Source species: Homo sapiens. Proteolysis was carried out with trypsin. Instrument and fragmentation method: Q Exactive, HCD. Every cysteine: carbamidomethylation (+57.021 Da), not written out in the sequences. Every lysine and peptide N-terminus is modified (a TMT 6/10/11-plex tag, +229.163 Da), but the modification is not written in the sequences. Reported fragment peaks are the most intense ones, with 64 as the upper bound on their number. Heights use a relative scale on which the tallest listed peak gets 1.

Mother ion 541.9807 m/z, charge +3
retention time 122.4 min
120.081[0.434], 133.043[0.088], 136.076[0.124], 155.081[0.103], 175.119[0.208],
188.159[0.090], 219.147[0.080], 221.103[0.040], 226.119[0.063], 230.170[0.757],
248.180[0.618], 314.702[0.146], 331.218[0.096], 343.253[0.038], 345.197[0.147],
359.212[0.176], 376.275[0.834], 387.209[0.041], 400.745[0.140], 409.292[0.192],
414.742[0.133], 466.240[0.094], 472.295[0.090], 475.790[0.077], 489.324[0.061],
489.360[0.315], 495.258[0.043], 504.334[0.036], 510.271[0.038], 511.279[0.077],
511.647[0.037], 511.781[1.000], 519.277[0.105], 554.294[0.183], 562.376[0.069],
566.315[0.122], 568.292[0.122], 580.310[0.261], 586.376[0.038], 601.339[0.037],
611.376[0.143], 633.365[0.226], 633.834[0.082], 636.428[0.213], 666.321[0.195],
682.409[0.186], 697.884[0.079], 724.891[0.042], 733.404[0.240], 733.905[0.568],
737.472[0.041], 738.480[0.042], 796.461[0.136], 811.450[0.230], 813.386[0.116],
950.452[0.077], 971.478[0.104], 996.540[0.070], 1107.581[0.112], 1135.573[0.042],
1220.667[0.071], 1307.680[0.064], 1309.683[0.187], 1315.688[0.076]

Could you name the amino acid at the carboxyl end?
K (lysine).

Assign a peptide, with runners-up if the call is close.
ELRAECFIK
How sure: secure

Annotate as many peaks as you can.
376.275: y1, 230.170: whole tag, 120.081: imm F, 489.360: y2, 811.450: b5-NH3, 633.365: y8++, 636.428: y3, 682.409: b4-NH3, 359.212: b1, 314.702: b3++, 611.376: b3-NH3, 796.461: y4, 414.742: b5++, 568.292: b7++, 1107.581: a7, 971.478: b6-NH3, 331.218: a1, 472.295: b2, 133.043: imm C(cam), 996.540: y6, 1135.573: b7